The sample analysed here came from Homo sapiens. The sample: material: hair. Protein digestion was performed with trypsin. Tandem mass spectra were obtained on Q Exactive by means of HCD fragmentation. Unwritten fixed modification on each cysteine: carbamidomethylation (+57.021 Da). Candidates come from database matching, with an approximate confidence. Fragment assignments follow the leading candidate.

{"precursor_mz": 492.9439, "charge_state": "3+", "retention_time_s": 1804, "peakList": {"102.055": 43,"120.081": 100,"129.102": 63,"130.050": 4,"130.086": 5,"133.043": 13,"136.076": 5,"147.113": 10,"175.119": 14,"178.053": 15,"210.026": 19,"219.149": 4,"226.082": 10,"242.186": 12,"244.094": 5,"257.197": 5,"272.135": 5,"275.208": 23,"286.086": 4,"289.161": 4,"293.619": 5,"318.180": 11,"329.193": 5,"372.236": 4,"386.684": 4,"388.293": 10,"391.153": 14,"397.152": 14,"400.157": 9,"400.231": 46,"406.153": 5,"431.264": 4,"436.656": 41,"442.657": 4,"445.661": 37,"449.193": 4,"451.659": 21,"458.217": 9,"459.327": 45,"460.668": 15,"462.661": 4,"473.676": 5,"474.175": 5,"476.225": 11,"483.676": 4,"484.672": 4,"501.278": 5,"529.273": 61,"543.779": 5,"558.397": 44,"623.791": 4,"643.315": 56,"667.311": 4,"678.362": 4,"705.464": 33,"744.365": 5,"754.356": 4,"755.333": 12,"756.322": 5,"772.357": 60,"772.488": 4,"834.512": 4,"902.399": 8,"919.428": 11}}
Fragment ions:
147.113: y1
275.208: y2
388.293: y3
459.327: y4
558.397: y5
705.464: y6
834.512: y7
329.193: b3
400.231: b4
529.273: b5
643.315: b6
772.357: b7
386.684: b7^2
919.428: b8
129.102: y1-H2O
130.086: y1-NH3
257.197: y2-H2O
755.333: b7-NH3
902.399: b8-NH3
372.236: a4
501.278: a5
744.365: a7
226.082: internal EN-H2O
242.186: internal LK
244.094: internal EN
318.180: internal FVA
431.264: internal FVAL
102.055: E immonium
120.081: F immonium
Proposed peptide: RTAAENEFVALKK
Assignment confidence: 0.99
Modifications: none
Formula: C65H109N19O20
Monoisotopic mass: 1475.8096 Da
Error: +0.2 ppm
Explained intensity: 68%
Bond coverage: 10 of 12
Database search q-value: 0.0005
Protein: Keratin, type II cytoskeletal 75 (KRT75, O95678)
Protein positions: 246-258
Order not shown by the fragments: R1-A3